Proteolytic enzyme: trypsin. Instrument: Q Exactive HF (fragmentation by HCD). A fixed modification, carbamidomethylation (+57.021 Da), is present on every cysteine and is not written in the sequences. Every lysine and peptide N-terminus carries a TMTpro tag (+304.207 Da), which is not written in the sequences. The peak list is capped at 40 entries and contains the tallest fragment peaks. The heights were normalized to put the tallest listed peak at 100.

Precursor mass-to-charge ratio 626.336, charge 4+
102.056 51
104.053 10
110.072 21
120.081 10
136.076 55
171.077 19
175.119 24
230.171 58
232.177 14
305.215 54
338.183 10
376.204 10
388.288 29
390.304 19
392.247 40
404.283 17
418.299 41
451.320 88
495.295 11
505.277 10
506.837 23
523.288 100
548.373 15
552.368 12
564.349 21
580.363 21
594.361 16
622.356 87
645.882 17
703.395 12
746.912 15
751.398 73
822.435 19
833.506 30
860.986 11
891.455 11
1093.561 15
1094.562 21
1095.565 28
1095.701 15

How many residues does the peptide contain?
Its length is 14 residues.

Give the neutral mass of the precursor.
It is 2501.315 Da, since (m/z − 1.00728) × 4 gives that value.

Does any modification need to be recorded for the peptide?
No reportable modification.

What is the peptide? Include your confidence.
  SMVEASTSDYDKEK, probability 0.99

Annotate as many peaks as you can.
102.06	imm(E)
104.05	imm(M)
136.08	imm(Y)
305.22	whole tag
392.25	b1
451.32	y1
495.30	a2
505.28	b2-H2O
506.84	y3^2+
523.29	b2
564.35	y4^2+
580.36	y2
594.36	a3
622.36	b3
645.88	y5^2+
703.40	y6^2+
746.91	y7^2+
751.40	b4
822.44	b5
891.46	b6-H2O